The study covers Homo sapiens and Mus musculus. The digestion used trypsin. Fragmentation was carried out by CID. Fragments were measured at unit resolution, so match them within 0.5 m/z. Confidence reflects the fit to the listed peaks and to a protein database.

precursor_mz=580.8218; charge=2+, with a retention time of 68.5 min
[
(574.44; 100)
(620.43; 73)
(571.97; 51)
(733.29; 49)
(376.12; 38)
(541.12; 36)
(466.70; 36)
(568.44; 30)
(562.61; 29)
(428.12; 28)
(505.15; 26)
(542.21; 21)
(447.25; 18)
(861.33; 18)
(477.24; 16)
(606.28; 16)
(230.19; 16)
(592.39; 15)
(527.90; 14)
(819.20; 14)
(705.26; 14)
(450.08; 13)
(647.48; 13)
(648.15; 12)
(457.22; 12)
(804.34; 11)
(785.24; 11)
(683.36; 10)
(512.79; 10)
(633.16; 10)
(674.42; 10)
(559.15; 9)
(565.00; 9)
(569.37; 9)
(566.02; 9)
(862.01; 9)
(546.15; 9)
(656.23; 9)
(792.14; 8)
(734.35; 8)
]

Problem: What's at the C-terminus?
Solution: Lysine, written K.

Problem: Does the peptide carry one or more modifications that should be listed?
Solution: Yes, the following: a TMT 6/10/11-plex tag on K9.

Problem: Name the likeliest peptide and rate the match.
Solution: DLAGALDEK[+229.1629] (0.99)

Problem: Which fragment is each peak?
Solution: y1 = 376.12; b5 = 428.12; y7^2+ = 466.70; y2 = 505.15; b6 = 541.12; precursor-H2O^2+ = 571.97; b7 = 656.23; y4 = 733.29; y4 isotope = 734.35; b8 = 785.24; y5 = 804.34; y6 = 861.33

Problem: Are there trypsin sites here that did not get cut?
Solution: There are none.

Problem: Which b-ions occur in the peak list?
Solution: b5, b6, b7 and b8.